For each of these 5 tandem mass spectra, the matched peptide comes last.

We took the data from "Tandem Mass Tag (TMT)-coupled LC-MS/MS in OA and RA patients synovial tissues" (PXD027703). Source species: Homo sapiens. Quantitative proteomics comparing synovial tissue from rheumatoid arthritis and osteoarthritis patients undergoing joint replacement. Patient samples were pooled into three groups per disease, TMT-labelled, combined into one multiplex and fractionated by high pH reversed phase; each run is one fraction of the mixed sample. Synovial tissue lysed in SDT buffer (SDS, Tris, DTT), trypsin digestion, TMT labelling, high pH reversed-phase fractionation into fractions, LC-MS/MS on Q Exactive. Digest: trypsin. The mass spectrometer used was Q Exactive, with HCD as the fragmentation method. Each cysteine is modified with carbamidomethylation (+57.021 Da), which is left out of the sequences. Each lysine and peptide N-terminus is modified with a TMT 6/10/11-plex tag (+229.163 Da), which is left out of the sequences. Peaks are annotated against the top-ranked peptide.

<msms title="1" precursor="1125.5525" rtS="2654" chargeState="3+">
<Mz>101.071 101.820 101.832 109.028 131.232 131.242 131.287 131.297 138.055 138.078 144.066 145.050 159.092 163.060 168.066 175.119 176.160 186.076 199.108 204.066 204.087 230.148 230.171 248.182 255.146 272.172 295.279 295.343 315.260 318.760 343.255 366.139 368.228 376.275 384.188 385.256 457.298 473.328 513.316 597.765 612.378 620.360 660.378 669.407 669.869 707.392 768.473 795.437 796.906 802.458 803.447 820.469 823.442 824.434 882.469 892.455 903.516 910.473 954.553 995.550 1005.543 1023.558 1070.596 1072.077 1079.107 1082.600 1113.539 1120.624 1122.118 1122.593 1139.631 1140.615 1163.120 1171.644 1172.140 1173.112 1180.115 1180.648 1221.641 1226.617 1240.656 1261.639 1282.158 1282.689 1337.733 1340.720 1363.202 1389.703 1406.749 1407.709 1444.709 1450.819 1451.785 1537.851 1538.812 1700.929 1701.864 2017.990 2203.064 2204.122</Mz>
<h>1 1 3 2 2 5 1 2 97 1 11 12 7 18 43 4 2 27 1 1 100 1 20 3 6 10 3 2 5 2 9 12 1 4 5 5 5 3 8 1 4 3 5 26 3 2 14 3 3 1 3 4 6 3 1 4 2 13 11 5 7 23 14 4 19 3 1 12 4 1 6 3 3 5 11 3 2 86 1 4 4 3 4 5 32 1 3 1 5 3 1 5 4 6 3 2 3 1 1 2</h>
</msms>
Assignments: 175.12 (y1) | 272.17 (y2) | 385.26 (y3) | 513.32 (y4) | 612.38 (y5) | 669.41 (y6) | 768.47 (y7) | 954.55 (y8) | 1082.60 (y9) | 1139.63 (y10) | 1337.73 (y12) | 1450.82 (y13) | 1537.85 (y14) | 1700.93 (y15) | 343.26 (b1) | 457.30 (b2) | 620.36 (b3) | 707.39 (b4) | 820.47 (b5) | 255.15 (y2-NH3) | 368.23 (y3-NH3) | 1122.59 (y10-NH3) | 802.46 (b5-H2O) | 803.45 (b5-NH3) | 315.26 (a1) | 138.06 (HexNAc fragment) | 144.07 (HexNAc fragment) | 168.07 (HexNAc-2H2O) | 186.08 (HexNAc-H2O) | 204.09 (HexNAc) | 366.14 (HexHexNAc) | 1079.11 (Y0^2) | 1180.65 (Y1^2) | 1363.20 (Y3^2) | 199.11 (internal-PT) | 384.19 (internal-PTGQ) | 101.07 (immonium Q) | 159.09 (immonium W) | 230.17 (intact tag)
Suggested sequence: LN(+1216.42)YSLPTGQWVGVQLPR via the M+1 peak (prob. 90%)
PTMs: an N-glycan of composition HexNAc2Hex5 on N2
Formula: C143[13C]4H234N27[15N]O61
Protein's organism: Homo sapiens

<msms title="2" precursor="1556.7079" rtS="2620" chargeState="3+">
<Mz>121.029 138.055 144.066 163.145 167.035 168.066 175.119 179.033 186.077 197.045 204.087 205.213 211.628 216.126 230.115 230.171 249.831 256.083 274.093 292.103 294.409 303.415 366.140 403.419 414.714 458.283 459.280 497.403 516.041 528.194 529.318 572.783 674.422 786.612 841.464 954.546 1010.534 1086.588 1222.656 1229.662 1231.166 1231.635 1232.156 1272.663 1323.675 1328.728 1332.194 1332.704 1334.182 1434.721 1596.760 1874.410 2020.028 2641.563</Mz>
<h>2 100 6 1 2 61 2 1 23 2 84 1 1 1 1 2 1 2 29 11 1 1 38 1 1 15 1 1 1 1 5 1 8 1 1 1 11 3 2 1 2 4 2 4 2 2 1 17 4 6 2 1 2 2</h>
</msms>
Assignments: 175.12 (y1) | 674.42 (y6) | 458.28 (b2) | 529.32 (b3) | 841.46 (b6) | 954.55 (b7) | 1229.66 (b9) | 1328.73 (b10) | 138.06 (HexNAc fragment) | 144.07 (HexNAc fragment) | 168.07 (HexNAc-2H2O) | 186.08 (HexNAc-H2O) | 204.09 (HexNAc) | 274.09 (NeuAc-H2O) | 292.10 (NeuAc) | 366.14 (HexHexNAc) | 528.19 (Hex2HexNAc) | 1231.17 (Y0^2) | 1332.70 (Y1^2) | 230.17 (intact tag)
Suggested sequence: LDAPTNLQFVN(+2204.77)ETDSTVLVR via the M+2 peak (prob. 90%)
PTMs: an N-glycan of composition HexNAc4Hex5NeuAc2 on N11
Formula: C189[13C]4H314N33[15N]O97
Protein's organism: Homo sapiens

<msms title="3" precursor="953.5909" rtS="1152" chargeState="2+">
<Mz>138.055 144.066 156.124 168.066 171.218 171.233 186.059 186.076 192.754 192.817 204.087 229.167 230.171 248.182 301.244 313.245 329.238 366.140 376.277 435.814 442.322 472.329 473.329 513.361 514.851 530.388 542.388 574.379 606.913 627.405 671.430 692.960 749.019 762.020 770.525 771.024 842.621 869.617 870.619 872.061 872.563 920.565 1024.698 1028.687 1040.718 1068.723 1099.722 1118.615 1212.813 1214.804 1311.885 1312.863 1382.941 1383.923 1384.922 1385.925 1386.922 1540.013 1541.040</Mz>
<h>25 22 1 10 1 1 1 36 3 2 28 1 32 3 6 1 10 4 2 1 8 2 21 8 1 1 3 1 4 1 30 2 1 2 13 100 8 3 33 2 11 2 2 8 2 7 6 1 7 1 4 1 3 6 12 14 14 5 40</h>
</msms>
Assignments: 376.28 (y1) | 473.33 (y2) | 574.38 (y3) | 671.43 (y4) | 1028.69 (y5) | 514.85 (y5^2) | 1099.72 (y6) | 1212.81 (y7) | 606.91 (y7^2) | 329.24 (b1) | 442.32 (b2) | 513.36 (b3) | 870.62 (b4) | 435.81 (b4^2) | 1068.72 (b6) | 301.24 (a1) | 842.62 (a4) | 138.06 (HexNAc fragment) | 144.07 (HexNAc fragment) | 168.07 (HexNAc-2H2O) | 186.08 (HexNAc-H2O) | 204.09 (HexNAc) | 366.14 (HexHexNAc) | 771.02 (Y0^2) | 872.56 (Y1^2) | 1541.04 (Y0) | 542.39 (internal-LAK) | 627.41 (internal-AKPT) | 230.17 (intact tag)
Suggested sequence: VLAKPT(+365.13)PK (prob. 90%)
PTMs: O-linked sugar of composition HexNAc1Hex1 on T6
Formula: C78[13C]12H155N14[15N]3O26
Protein's organism: Homo sapiens

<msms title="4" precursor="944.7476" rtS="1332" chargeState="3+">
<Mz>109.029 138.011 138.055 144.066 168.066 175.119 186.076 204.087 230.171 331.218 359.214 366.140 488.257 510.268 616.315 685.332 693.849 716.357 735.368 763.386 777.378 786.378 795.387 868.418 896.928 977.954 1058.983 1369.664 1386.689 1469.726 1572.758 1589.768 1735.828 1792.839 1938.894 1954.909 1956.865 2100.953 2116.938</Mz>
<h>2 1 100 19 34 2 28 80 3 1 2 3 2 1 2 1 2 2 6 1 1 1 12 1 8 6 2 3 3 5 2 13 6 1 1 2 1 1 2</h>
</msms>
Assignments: 175.12 (y1) | 510.27 (y4) | 359.21 (b1) | 488.26 (b2) | 616.32 (b3) | 763.39 (b4) | 331.22 (a1) | 138.06 (HexNAc fragment) | 144.07 (HexNAc fragment) | 168.07 (HexNAc-2H2O) | 186.08 (HexNAc-H2O) | 204.09 (HexNAc) | 366.14 (HexHexNAc) | 693.85 (Y0^2) | 795.39 (Y1^2) | 868.42 (Y1+Fuc^2) | 896.93 (Y2^2) | 977.95 (Y3^2) | 1058.98 (Y4^2) | 1386.69 (Y0) | 1589.77 (Y1) | 1735.83 (Y1+Fuc) | 1792.84 (Y2) | 1938.89 (Y2+Fuc) | 1954.91 (Y3) | 2116.94 (Y4) | 230.17 (intact tag)
Suggested sequence: EEQFN(+1444.53)STFR via the M+1 peak (prob. 90%)
PTMs: an N-glycan of composition HexNAc4Hex3Fuc1 on N5
Formula: C114[13C]4H184N19[15N]O59
Protein's organism: Homo sapiens

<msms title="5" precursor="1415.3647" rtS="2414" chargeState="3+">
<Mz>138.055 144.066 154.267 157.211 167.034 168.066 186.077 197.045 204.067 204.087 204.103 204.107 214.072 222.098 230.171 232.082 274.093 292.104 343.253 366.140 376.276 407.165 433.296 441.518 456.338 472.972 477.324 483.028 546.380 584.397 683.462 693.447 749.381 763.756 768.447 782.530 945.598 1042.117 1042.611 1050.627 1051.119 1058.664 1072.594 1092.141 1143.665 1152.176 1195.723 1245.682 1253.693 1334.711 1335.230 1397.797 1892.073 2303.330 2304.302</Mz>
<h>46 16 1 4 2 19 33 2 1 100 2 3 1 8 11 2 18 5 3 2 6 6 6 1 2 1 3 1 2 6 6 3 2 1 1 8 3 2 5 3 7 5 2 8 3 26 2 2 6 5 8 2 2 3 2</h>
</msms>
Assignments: 376.28 (y1) | 477.32 (y2) | 343.25 (b1) | 456.34 (b2) | 584.40 (b3) | 683.46 (b4) | 782.53 (b5) | 945.60 (b6) | 1058.66 (b7) | 1195.72 (b8) | 138.06 (HexNAc fragment) | 144.07 (HexNAc fragment) | 168.07 (HexNAc-2H2O) | 186.08 (HexNAc-H2O) | 204.09 (HexNAc) | 366.14 (HexHexNAc) | 768.45 (Y1^3) | 1050.63 (Y0^2) | 1152.18 (Y1^2) | 1253.69 (Y2^2) | 2303.33 (Y1) | 230.17 (intact tag)
Suggested sequence: LLQVVYLHSNNITK plus an N-glycan near 2143 Da; its composition is open, taking the precursor as the M+1 isotope peak (prob. 90%)